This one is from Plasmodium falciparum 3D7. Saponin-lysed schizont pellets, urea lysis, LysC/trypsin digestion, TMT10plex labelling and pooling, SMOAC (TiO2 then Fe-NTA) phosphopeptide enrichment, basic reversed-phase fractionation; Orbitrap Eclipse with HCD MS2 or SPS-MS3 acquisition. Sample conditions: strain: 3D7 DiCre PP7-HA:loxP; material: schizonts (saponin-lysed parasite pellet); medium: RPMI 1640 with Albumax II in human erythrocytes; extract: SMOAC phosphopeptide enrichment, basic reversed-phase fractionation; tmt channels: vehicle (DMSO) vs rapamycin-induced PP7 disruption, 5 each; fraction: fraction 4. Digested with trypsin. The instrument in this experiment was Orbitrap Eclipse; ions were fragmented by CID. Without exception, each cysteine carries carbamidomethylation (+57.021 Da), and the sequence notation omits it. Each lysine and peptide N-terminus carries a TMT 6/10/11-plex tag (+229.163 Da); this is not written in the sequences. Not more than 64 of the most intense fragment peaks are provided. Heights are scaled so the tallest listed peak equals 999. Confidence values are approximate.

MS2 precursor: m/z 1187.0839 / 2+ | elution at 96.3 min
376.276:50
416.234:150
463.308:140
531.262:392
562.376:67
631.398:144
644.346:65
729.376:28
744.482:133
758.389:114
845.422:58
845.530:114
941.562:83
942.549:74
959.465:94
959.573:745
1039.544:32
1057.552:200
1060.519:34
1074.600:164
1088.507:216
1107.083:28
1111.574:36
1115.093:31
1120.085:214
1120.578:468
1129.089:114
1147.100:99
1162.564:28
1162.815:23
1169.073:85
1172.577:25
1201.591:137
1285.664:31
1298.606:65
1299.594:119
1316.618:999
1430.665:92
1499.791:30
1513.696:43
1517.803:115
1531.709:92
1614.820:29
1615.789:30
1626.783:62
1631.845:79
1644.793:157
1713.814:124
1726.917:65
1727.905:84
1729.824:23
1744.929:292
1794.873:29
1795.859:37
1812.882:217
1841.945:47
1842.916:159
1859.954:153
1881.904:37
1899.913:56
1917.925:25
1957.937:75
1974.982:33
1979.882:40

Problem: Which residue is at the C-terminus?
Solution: Lysine (K).

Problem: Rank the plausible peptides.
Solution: ADDLNSNELDNTLS(ph)VSK
Reliability: near certain
Other possibilities: n/a

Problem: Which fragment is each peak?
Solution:
1316.618	b10
959.573	y7-H3PO4
531.262	b3
1744.929	y14-H3PO4
1812.882	b15-H3PO4
1088.507	b8
1057.552	y7
1074.600	y8-H3PO4
1842.916	y14
1644.793	b13
1859.954	y15-H3PO4
416.234	b2
631.398	y4-H3PO4
463.308	y2
1201.591	b9
744.482	y5-H3PO4
1713.814	b14-H3PO4
1299.594	b10-NH3
1517.803	y12-H3PO4
845.530	y6-H3PO4
758.389	b5
959.465	b7
1531.709	b12
1430.665	b11
1631.845	y13-H3PO4
1957.937	y15
562.376	y3
1298.606	b10-H2O
644.346	b4
1626.783	b13-H2O
845.422	b6
1899.913	b16-H3PO4
376.276	y1
1513.696	b12-H2O
1979.882	b16-H2O
1060.519	a8
1974.982	y16-H3PO4
1039.544	y7-H2O
1285.664	y9
1615.789	y12
729.376	y4
1172.577	y8
1729.824	y13

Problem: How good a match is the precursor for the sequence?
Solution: Using the theoretical m/z of 1187.0830, one obtains an error of +0.8 ppm.